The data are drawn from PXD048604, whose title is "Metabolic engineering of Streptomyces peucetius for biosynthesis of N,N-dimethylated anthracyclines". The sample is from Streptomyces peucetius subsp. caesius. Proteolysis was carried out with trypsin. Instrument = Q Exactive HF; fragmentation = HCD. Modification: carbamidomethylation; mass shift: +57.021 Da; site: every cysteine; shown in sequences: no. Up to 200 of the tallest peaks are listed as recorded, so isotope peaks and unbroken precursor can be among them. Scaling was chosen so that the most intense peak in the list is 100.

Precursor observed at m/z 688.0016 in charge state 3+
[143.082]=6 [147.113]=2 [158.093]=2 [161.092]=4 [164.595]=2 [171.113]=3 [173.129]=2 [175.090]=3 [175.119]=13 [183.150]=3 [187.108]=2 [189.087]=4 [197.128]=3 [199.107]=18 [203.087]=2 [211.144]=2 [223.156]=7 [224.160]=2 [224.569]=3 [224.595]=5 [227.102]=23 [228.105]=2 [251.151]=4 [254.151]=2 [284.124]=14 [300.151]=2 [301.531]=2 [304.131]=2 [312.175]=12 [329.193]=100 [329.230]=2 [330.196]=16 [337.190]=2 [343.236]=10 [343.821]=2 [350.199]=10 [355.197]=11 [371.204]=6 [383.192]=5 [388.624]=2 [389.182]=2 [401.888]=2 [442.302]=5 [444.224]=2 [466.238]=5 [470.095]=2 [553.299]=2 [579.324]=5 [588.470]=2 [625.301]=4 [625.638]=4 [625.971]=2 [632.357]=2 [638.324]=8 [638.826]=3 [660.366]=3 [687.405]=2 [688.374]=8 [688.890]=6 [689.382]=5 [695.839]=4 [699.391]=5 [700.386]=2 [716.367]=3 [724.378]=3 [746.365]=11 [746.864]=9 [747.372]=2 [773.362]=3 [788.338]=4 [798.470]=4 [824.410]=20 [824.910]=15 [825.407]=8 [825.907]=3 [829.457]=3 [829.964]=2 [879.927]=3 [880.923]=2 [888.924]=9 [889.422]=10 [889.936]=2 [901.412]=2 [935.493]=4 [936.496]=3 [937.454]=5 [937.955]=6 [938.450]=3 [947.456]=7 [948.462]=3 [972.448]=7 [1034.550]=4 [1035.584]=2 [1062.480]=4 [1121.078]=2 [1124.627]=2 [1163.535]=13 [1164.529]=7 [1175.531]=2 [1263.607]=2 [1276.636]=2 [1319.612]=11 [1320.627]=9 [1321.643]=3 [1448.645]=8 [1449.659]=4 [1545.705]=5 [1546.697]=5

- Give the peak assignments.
  158.093 [y1-NH3]; 161.092 [a2]; 171.113 [int(TP-CO)]; 175.119 [y1]; 189.087 [b2]; 199.107 [int(TP)]; 227.102 [int(PE)]; 228.105 [int(PE) 13C]; 284.124 [int(PEG)]; 329.193 [y3]; 330.196 [y3 13C]; 350.199 [y6 2+]; 371.204 [int(DVR)]; 383.192 [int(PEGV)]; 444.224 [y4]; 638.324 [y11 2+]; 638.826 [y11 2+ 13C]; 695.839 [y12 2+]; 699.391 [y6]; 746.365 [y13 2+]; 746.864 [y13 2+ 13C]; 747.372 [y13 2+ 13C2]; 824.410 [y15 2+]; 824.910 [y15 2+ 13C]; 825.407 [y15 2+ 13C2]; 825.907 [y15 2+ 13C3]; 879.927 [y16-H2O 2+]; 888.924 [y16 2+]; 889.422 [y16 2+ 13C]; 937.454 [y17 2+]; 937.955 [y17 2+ 13C]; 938.450 [y17 2+ 13C2]

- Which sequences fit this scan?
  STPEGVTDYVQADVRDPGR (very high)
Probably co-isolated: IASGHLLGADVPVK, 2+, precursor 688.90. Ions: 147.113 [y1]; 343.236 [y3]; 442.302 [y4]; 466.238 [b5]; 579.324 [b6]; 798.470 [y8]; 935.493 [b10]